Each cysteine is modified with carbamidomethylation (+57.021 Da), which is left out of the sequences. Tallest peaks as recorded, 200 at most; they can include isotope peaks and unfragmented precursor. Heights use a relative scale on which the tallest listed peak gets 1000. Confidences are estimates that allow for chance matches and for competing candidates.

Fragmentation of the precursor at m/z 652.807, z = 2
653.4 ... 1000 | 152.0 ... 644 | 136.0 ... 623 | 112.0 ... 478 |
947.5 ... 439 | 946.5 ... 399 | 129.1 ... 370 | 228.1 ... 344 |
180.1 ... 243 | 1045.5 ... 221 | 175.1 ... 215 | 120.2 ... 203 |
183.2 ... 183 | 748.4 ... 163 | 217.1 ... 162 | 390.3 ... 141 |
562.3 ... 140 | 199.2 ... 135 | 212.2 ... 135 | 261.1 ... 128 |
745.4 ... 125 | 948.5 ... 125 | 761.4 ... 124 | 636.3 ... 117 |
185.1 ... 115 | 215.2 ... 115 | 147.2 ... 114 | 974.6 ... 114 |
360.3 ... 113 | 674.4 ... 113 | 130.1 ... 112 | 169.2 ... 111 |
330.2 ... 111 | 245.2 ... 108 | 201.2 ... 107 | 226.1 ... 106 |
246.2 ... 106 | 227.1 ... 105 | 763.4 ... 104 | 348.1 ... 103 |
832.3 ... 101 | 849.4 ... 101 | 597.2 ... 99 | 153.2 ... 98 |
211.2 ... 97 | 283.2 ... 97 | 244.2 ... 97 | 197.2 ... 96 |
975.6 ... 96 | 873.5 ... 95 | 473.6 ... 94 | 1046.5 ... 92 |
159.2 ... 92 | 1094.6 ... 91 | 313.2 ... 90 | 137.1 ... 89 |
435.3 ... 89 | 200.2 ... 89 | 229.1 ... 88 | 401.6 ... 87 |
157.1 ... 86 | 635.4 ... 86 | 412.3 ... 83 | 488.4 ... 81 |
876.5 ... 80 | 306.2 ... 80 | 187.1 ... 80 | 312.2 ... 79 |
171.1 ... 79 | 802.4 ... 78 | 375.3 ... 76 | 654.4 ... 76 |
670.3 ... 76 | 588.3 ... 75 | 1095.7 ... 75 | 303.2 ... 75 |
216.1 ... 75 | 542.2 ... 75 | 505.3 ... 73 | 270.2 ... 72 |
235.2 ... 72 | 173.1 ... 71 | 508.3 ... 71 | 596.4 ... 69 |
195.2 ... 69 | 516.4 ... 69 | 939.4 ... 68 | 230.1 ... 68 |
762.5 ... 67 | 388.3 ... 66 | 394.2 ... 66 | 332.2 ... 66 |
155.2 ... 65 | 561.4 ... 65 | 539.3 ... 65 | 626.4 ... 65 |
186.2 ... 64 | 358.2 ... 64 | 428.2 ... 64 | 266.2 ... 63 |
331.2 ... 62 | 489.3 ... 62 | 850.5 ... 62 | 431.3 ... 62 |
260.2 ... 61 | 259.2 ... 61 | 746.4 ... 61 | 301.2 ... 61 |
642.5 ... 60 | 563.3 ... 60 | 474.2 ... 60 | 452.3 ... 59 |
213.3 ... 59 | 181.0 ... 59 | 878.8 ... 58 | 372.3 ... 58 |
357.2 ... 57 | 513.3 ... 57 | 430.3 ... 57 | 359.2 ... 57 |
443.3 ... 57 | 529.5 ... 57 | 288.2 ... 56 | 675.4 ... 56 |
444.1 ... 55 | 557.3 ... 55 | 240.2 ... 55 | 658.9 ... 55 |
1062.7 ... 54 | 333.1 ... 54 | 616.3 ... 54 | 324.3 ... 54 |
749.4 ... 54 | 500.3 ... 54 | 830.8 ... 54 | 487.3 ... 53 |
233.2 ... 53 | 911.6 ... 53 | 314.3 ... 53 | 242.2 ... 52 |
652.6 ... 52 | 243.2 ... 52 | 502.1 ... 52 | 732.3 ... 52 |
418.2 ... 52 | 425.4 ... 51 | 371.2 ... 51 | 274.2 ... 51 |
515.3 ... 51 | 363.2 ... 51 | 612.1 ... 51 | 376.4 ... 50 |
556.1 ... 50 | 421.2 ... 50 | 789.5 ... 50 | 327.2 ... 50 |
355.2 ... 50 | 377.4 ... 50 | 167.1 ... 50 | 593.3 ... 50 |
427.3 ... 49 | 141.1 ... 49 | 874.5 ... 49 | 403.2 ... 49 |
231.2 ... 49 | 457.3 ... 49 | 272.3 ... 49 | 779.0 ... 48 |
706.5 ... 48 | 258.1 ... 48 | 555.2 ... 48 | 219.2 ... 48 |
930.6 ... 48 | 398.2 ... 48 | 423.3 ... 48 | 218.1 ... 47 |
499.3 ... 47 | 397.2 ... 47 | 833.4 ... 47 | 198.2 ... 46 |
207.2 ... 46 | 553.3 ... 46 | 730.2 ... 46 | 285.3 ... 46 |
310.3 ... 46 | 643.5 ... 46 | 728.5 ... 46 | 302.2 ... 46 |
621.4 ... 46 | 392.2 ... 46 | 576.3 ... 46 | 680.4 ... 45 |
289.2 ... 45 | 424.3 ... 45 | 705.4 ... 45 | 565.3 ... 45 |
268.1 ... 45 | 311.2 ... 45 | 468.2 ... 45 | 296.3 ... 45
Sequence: GGLMPTWGDSQR 90%
Monoisotopic mass: 1303.5979 Da
Explained intensity: 12%
Bonds covered: 9 of 11
Protein match: Translocation and assembly module subunit TamA (tamA, P0ADE5)
Protein positions: 399-410
Matched peaks: y1 +R at 175.1, y2 +Q at 303.2, y3 +S at 390.3, y4 +D at 505.3, y5 +G at 562.3, y6 +W at 748.4, y7 +T at 849.4, y8 +P at 946.5, b3 +GGL at 228.1, b4 +M at 359.2, b6 +PT at 557.3, y1-H2O at 157.1, y4-H2O at 487.3, a5 at 428.2, W immonium at 159.2, y5 M+1 at 563.3, y6 M+1 at 749.4, y7 M+1 at 850.5

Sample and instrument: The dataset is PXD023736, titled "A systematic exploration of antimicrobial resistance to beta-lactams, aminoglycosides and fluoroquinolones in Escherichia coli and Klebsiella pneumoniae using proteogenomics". The sample material stems from Escherichia coli. Overnight Mueller-Hinton II broth cultures pelleted; lysis in deoxycholate buffer with heat and sonication, reduction, alkylation, acetone precipitation, trypsin digestion; nano-LC C18 90-min gradient, Orbitrap Fusion Lumos DDA, HCD with ion trap MS/MS. Conditions of this sample: material: cell pellet; medium: Mueller-Hinton II broth; time: overnight culture. Digestion was done with trypsin. The instrument was Orbitrap Fusion Lumos, and the fragmentation method was HCD. Fragment masses are of low resolution, good to about 0.5 m/z.